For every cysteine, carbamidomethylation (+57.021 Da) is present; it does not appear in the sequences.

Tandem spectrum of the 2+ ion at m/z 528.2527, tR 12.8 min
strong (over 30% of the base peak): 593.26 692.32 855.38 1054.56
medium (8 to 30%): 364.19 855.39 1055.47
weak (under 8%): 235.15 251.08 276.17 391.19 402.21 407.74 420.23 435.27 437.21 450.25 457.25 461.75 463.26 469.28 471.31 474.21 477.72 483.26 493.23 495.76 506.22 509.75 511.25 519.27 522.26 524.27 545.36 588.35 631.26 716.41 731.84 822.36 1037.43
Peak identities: y2 +TR = 276.17; y3 +D = 391.19; y4 +D = 506.22; y5 +S = 593.26; y6 +V = 692.32; y7 +Y = 855.38; y8++ +V = 477.72; b3 +TVY = 364.19; b4 +V = 463.26
First choice: TVYVSDDTR
Conf.: almost certain, 99%
Modifications: none | Molecular formula: C44H70N12O18 | Matched intensity: 57% | Bond coverage: 7 of 8 | Source protein: Cadherin-1 (CDH1, Q6R8F2) | Species: Bos taurus | Precursor neutral mass: 1054.491 Da

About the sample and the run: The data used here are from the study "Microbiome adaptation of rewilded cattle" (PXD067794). The sample analysed here came from Bos taurus. Sample conditions: material: feces; setting: rewilded free-ranging herd, forest and coastal foraging; extract: microbial cell protein, in-gel tryptic digest. Digestion enzyme: trypsin. Mass spectrometer: timsTOF Pro.